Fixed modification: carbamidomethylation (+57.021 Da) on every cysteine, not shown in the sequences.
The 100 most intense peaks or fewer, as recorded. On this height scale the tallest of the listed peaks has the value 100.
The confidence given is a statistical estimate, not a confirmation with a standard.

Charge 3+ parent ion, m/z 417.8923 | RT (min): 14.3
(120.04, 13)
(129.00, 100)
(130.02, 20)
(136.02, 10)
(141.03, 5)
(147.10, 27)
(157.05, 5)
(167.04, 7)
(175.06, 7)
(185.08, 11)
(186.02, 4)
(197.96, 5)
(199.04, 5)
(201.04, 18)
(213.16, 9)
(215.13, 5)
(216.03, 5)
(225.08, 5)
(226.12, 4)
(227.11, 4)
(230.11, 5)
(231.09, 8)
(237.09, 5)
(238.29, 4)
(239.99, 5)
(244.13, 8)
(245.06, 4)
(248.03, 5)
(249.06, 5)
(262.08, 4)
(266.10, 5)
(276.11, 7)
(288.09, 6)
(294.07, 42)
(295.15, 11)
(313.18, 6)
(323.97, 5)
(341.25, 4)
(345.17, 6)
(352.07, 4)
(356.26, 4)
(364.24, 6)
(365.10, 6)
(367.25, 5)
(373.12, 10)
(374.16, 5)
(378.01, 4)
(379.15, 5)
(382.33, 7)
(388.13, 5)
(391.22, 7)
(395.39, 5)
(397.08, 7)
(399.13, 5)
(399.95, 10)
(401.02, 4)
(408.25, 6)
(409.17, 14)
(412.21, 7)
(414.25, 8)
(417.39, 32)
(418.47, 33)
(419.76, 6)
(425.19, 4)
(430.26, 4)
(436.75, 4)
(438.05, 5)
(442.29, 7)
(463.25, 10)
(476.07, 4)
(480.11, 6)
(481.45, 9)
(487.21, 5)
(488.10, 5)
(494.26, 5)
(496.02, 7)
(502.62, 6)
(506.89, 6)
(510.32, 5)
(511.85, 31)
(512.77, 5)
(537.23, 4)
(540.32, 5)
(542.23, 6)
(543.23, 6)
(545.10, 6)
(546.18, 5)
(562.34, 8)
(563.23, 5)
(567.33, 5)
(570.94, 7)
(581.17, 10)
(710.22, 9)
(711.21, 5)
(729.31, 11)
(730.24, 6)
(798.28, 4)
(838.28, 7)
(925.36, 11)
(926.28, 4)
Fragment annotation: y1 +K = 147.10, y2 +F = 294.07, y3 +D = 409.17, y4 +A = 480.11, y5 +T = 581.17, y6 +E = 710.22, y7 +K = 838.28, y8 +S = 925.36, y8^2+ = 463.25, y9^2+ +P = 511.85, b2 +KT = 230.11, b5 +PSK = 542.23, y1-H2O = 129.00, immonium F = 120.04, y8 isotope = 926.28
Best match: KTPSKETADFK - 0.99
Explained intensity: 34% | Cleavages seen: 9 of 10 | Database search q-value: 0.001

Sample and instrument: organism=Exaiptasia diaphana. Recorded for this sample: material: host tissue fraction (symbionts removed). Digest: trypsin. Instrument = Orbitrap Fusion Lumos; fragmentation = HCD. Fragment m/z values are accurate only to about 0.5.